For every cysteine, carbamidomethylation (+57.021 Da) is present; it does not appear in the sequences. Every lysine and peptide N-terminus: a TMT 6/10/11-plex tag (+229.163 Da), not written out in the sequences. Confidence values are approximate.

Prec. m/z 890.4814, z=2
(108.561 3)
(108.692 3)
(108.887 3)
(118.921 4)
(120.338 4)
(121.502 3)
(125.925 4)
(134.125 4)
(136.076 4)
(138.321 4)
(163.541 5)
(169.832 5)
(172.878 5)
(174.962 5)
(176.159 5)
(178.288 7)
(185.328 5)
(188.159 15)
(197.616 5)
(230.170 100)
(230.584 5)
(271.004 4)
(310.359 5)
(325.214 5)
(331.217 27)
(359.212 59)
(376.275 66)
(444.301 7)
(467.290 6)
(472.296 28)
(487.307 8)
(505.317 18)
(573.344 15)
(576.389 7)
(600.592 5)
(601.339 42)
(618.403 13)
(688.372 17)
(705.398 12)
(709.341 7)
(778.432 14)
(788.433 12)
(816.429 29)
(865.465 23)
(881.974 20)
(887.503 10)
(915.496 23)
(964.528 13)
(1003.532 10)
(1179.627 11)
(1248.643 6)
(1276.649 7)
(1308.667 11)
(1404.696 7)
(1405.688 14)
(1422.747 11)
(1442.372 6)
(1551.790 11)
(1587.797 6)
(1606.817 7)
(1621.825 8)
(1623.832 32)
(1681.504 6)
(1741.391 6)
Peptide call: ELESQVSCLEK
Estimated confidence: 0.99
Calculated monoisotopic mass: 1778.9490 Da | Intensity explained: 67% | Backbone bonds with an ion: 10 of 10 | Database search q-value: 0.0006 | Species: Mus musculus
Assigned peaks:
(108.561 3) none
(108.692 3) none
(108.887 3) none
(118.921 4) none
(120.338 4) none
(121.502 3) none
(125.925 4) none
(134.125 4) none
(136.076 4) none
(138.321 4) none
(163.541 5) none
(169.832 5) none
(172.878 5) none
(174.962 5) none
(176.159 5) none
(178.288 7) none
(185.328 5) none
(188.159 15) none
(197.616 5) none
(230.170 100) tag ion
(230.584 5) none
(271.004 4) none
(310.359 5) none
(325.214 5) none
(331.217 27) a1
(359.212 59) b1
(376.275 66) y1
(444.301 7) a2
(467.290 6) none
(472.296 28) b2
(487.307 8) y2-H2O
(505.317 18) y2
(573.344 15) a3
(576.389 7) none
(600.592 5) none
(601.339 42) b3
(618.403 13) y3
(688.372 17) b4
(705.398 12) none
(709.341 7) none
(778.432 14) y4
(788.433 12) a5
(816.429 29) b5
(865.465 23) y5
(881.974 20) precursor-NH3 2+
(887.503 10) a6
(915.496 23) b6
(964.528 13) y6
(1003.532 10) none
(1179.627 11) y8
(1248.643 6) none
(1276.649 7) none
(1308.667 11) y9
(1404.696 7) b10
(1405.688 14) none
(1422.747 11) none
(1442.372 6) none
(1551.790 11) none
(1587.797 6) none
(1606.817 7) none
(1621.825 8) none
(1623.832 32) none
(1681.504 6) none
(1741.391 6) none

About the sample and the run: Organism of origin: Mus musculus. Experimental condition: strain: C57BL/6J; genotype: wild type. Proteolysis was carried out with trypsin. The data come from Orbitrap Fusion Lumos.